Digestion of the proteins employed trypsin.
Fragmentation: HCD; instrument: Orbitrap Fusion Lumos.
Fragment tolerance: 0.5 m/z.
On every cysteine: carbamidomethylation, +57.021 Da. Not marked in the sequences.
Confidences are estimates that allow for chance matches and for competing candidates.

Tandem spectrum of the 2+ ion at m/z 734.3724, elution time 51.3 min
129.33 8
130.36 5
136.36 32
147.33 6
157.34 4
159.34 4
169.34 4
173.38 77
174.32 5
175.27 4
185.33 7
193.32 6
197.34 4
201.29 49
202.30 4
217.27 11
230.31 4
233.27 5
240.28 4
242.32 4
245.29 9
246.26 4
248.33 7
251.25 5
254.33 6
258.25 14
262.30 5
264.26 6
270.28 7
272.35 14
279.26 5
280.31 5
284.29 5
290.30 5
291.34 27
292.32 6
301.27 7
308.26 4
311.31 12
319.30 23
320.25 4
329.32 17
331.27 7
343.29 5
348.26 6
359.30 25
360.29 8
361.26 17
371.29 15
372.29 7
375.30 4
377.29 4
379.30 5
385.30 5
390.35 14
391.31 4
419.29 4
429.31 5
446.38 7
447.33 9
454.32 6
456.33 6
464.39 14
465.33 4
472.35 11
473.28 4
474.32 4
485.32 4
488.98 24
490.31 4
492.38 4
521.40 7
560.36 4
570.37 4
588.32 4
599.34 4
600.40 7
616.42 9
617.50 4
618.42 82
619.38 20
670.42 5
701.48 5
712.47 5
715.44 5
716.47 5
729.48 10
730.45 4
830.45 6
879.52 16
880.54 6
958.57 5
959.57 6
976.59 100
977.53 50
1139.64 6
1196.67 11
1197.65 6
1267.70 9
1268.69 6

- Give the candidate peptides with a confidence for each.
  #1 SLAGYPFNPCLTK, 0.99

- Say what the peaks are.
  976.59 = y8+; 618.42 = y5+; 173.38 = a2+; 977.53 = y8+ 13C; 201.29 = b2+; 136.36 = Y immonium; 488.98 = y8++; 619.38 = y5+ 13C; 361.26 = y3+; 329.32 = b4+; 879.52 = y7+; 272.35 = b3+; 464.39 = a5+; 311.31 = b4-H2O+; 1196.67 = y10+; 1267.70 = y11+; 600.40 = y5-H2O+; 301.27 = a4+; 248.33 = y2+; 521.40 = y4+; 254.33 = b3-H2O+; 1139.64 = y9+; 1197.65 = y10+ 13C; 147.33 = y1+; 1268.69 = y11+ 13C; 880.54 = y7+ 13C; 959.57 = y8-NH3+; 715.44 = y6-NH3+; 343.29 = y3-H2O+; 958.57 = y8-H2O+; 474.32 = b5-H2O+; 230.31 = y2-H2O+; 492.38 = b5+; 570.37 = y9++

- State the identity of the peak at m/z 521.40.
  At m/z 521.40: y4+, corresponding to the last 4 residues (CLTK), charge 1+.